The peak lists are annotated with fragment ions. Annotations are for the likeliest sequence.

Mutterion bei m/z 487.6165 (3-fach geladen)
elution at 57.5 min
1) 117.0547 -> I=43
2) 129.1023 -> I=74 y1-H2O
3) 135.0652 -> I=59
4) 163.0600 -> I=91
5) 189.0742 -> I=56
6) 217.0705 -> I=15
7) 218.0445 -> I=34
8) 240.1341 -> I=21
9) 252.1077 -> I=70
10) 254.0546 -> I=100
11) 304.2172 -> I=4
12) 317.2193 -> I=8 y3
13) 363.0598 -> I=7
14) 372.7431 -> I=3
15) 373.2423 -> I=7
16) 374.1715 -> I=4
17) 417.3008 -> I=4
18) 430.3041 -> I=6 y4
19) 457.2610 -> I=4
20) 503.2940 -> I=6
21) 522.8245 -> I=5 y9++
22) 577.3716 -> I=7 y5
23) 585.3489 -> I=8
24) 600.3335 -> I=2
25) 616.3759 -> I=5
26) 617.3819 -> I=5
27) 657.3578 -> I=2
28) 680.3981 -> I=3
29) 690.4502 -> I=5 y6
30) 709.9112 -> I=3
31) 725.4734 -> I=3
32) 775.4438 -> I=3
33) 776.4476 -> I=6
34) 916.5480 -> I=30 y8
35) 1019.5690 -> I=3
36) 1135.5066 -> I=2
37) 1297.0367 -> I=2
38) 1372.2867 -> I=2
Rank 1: STVEKPELFLGLK
Match probability: 90%
Mods: none
Calculated monoisotopic mass: 1459.8286 Da
Precursor error: -0.7 ppm
Intensity explained: 19%
Source protein: Zinc finger, C3H1-type containing (Zfc3h1, B2RT41)
Location: 1078-1090
Neutral mass: 1459.828 Da
Residues whose order the peaks leave open: S1-E4, P6-E7, G11-K13

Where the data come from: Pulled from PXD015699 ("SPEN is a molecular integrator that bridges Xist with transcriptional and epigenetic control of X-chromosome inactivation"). Sample from Mus musculus. Nuclear extracts from 50 million cells, sonication and Benzonase digestion, overnight GFP-trap magnetic agarose immunoprecipitation, five washes. Conditions of this sample: material: nuclear extract; extract: GFP-trap immunoprecipitate. Enzyme used for proteolysis: trypsin. The mass spectrometer used was Q Exactive HF-X, with HCD as the fragmentation method.